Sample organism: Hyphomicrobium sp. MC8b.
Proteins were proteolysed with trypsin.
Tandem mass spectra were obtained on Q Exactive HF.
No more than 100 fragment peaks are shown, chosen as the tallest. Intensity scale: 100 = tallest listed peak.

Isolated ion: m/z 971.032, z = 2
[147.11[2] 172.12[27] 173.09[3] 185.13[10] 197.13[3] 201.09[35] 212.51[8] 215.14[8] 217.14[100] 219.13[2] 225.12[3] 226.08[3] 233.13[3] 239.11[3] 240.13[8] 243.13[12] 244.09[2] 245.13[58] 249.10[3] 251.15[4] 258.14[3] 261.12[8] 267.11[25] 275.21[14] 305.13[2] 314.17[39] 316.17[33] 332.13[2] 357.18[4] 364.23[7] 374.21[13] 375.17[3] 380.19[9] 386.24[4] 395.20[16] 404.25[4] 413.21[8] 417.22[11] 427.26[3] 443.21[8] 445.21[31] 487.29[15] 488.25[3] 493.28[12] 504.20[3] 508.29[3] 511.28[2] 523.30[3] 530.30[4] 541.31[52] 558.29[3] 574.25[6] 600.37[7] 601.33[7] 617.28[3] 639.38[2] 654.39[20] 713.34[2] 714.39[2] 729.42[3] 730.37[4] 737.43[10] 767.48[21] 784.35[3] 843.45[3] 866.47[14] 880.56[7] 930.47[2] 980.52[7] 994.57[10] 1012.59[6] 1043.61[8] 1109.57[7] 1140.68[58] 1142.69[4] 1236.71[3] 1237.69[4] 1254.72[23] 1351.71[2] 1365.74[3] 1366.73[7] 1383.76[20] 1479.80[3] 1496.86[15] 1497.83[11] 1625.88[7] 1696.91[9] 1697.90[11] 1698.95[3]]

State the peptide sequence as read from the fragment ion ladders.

Precursor m/z 971.032, charge 2+, neutral mass 1940.049 Da.

y ions: C-terminus first, starting mass water plus a proton (19.018):
y1 147.11: +128.09 = K
y2 275.21: +128.10 = K
y3 404.25: +129.04 = E
y4 541.31: +137.06 = H
y5 654.39: +113.08 = L/I
y6 767.48: +113.09 = L/I
y7 880.56: +113.08 = L/I
y9 1140.68: +260.12 = tentatively L/I + M(+15.99), or P + Y, order unknown
y10 1254.72: +114.04 = N
y11 1383.76: +129.04 = E
y12 1496.86: +113.10 = L/I
Gap between the last y ion and the whole peptide (MH+): 444.20 = unidentified residues

b ladder from the N-terminus, baseline proton = 1.007:
b2 245.13: +244.12 = tentatively F + P, or L/I + M, order unknown
b3 316.17: +71.04 = A
b4 445.21: +129.04 = E
b5 558.29: +113.08 = L/I

That gives {244.12}AELEN{260.12}LLLHEKK; these steps do not settle the rest. I and L are not distinguished.

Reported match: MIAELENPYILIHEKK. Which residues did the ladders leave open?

MI weighs 244.125, for the gap of 244.12.
PY weighs 260.116, for the gap of 260.12.
The peptide's calculated mass is 1940.044 Da.

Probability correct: 0.99
Peak assignments: 217.14 is a2, 1140.68 is y9, 245.13 is b2, 541.31 is y4, 314.17 is int IAE, 201.09 is int AE, 316.17 is b3, 445.21 is b4, 267.11 is int HE, 1254.72 is y10, 767.48 is y6, 654.39 is y5, 1383.76 is y11, 395.20 is int HEK, 1496.86 is y12, 487.29 is int PYIL, 275.21 is y2, 243.13 is int EL, 493.28 is int LIHE, 417.22 is a4, 737.43 is int PYILIH, 185.13 is int IA, 380.19 is int IHE, 261.12 is int PY, 215.14 is int EL-CO, 443.21 is int AELE, 240.13 is int EK-H2O, 1366.73 is y11-NH3, 364.23 is int LIH, 880.56 is y7, 1625.88 is y13, 600.37 is int PYILI, 386.24 is y3-H2O, 1237.69 is y10-NH3, 357.18 is int LEN, 530.30 is a5, 251.15 is int IH, 404.25 is y3, 1236.71 is y10-H2O, 558.29 is b5, 239.11 is int HE-CO, 1365.74 is y11-H2O, 226.08 is int EN-H2O, 523.30 is y4-H2O, 427.26 is int IAEL, 173.09 is int AE-CO, 488.25 is int NPYI, 225.12 is int EL-H2O, 375.17 is int NPY, 508.29 is int IHEK, 504.20 is int ENPY, 233.13 is int PY-CO, 258.14 is int EK, 249.10 is int HE-H2O, 784.35 is b7-NH3, 244.09 is int EN, 147.11 is y1